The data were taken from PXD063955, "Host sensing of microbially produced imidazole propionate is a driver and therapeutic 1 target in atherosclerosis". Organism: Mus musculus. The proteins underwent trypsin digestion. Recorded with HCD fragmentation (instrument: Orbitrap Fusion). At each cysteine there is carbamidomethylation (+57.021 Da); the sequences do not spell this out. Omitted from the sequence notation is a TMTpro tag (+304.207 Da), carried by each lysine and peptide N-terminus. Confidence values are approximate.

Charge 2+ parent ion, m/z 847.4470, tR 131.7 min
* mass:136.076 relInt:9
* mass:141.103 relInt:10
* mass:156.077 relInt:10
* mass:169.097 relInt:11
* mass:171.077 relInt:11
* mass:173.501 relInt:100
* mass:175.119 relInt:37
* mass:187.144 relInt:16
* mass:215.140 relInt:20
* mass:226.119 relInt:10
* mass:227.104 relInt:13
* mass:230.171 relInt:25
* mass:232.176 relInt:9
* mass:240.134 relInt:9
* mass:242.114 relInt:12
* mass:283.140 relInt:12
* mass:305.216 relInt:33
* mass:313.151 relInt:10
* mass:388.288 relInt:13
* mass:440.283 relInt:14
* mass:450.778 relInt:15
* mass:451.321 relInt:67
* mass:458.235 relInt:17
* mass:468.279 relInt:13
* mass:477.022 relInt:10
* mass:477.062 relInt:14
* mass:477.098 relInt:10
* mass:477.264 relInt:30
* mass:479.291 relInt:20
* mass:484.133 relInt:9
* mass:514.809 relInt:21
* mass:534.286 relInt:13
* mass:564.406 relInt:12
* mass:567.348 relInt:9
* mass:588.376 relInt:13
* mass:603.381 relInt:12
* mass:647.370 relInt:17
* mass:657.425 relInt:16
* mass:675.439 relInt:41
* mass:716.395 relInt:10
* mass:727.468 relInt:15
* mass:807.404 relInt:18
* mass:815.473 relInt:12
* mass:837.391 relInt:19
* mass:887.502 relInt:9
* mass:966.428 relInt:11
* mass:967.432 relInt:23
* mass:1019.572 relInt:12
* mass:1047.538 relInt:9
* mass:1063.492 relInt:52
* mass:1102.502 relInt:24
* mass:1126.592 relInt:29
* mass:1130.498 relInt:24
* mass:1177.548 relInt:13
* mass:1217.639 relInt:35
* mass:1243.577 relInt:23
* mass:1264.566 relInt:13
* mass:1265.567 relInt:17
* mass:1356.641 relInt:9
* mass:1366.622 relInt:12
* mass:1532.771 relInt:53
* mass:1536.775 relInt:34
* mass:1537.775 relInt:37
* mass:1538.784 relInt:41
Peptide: GDGLCCYLK
Confidence: 99%
Theoretical neutral mass: 1692.8824 Da
Bond coverage: 7 of 8
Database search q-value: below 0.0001
Protein: 17S U2 SnRNP complex component HTATSF1 (Htatsf1, Q8BGC0)
Species: Mus musculus
Order not shown by the fragments: G1-D2
Peak assignments: 136.076 (Imm-Y) | 305.216 (intact tag) | 451.321 (y1) | 477.264 (b2) | 484.133 (internal-CCY) | 534.286 (b3) | 564.406 (y2) | 647.370 (b4) | 727.468 (y3) | 807.404 (b5) | 887.502 (y4) | 967.432 (b6) | 1047.538 (y5) | 1102.502 (a7) | 1130.498 (b7) | 1217.639 (y7) | 1243.577 (b8)